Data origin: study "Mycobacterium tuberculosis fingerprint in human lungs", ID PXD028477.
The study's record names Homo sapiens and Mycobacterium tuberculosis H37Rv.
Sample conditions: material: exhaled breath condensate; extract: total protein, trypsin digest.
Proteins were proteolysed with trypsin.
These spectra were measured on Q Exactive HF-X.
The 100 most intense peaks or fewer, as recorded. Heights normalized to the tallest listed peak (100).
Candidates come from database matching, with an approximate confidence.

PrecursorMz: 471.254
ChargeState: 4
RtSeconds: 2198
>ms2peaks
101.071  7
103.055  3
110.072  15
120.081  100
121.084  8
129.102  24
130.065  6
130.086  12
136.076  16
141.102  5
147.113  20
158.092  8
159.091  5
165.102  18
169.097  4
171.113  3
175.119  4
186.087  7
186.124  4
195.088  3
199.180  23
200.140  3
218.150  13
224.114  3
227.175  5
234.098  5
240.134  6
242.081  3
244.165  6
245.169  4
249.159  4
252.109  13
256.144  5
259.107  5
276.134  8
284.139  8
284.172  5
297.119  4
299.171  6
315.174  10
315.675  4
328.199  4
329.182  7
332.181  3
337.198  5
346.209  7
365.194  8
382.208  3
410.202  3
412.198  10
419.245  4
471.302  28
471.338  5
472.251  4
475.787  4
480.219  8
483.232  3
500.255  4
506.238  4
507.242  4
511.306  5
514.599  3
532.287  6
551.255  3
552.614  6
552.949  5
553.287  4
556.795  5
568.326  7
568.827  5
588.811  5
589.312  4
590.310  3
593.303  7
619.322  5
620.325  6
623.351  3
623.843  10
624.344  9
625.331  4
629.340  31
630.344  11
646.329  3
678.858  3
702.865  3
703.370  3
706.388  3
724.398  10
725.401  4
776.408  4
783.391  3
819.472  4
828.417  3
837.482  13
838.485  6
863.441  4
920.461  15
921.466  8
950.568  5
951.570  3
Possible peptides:
- ILGGHLDAK(cam)GSFPWQAK	75%
Neutral mass: 1880.987 Da
Peaks accounted for: Imm-Q (101.07), Imm-H (110.07), Imm-F (120.08), Imm-F M+1 (121.08), y1-H2O (129.10), y1-NH3 (130.09), y1 (147.11), Imm-W (159.09), internal LG (171.11), internal GH (195.09), a2 (199.18), y2-H2O (200.14), y2 (218.15), b2 (227.18), internal GGH (252.11), internal PW-CO (256.14), internal PW (284.14), y5++ (315.17), y5++ M+1 (315.68), y3-H2O (328.20), y3-NH3 (329.18), y3 (346.21), internal LGGH (365.19), internal PWQ (412.20), internal PWQA (483.23), y13+++ (514.60), y4 (532.29), y15+++ (552.61), y15+++ M+1 (552.95), y15+++ M+2 (553.29), y10++ (588.81), y10++ M+1 (589.31), y5 (629.34), y5 M+1 (630.34), y11++ (646.33), y12++ (702.87), y12++ M+1 (703.37), b7 (706.39), y6 (776.41), y15++ (828.42), y7 (863.44), y8 (920.46), y8 M+1 (921.47)